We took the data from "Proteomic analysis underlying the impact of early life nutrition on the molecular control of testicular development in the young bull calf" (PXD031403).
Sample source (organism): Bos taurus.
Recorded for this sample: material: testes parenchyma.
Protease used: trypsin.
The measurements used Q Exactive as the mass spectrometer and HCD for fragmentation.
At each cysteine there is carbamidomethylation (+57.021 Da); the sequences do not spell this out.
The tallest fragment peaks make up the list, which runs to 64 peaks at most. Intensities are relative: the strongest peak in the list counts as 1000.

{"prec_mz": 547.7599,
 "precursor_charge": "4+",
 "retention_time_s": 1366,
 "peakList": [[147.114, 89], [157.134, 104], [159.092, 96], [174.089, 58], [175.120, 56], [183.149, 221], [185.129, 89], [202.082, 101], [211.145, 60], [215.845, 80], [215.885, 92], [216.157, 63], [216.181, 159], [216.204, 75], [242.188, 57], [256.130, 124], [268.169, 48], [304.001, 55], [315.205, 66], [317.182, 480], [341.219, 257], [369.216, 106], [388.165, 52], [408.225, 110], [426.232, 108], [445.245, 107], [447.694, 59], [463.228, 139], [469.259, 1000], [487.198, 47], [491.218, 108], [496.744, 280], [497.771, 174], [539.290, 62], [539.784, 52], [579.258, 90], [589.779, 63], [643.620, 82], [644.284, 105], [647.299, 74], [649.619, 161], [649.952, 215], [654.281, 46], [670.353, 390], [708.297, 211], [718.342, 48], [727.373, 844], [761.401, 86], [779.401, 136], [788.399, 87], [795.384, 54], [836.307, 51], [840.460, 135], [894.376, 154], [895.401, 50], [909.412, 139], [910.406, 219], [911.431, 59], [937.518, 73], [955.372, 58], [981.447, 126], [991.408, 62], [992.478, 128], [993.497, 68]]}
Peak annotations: y1 (147.11), b2 (242.19), y7+++ (256.13), y3 (315.21), y4-NH3 (369.22), y9++ (496.74), y11++ (589.78), b12++ (647.30), y18+++ (649.62), y18+++ iso1 (649.95), y9 (992.48)
First choice: IKPPENSEDGEPENHEAPAK
Est. probability: 0.90
Modifications: none | Formula: C92H142N26O36 | Monoisotopic mass: 2187.0080 Da | Precursor error: +1.1 ppm | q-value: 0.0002 | From protein: Cell growth-regulating nucleolar protein (LYAR, A0AAA9RX06)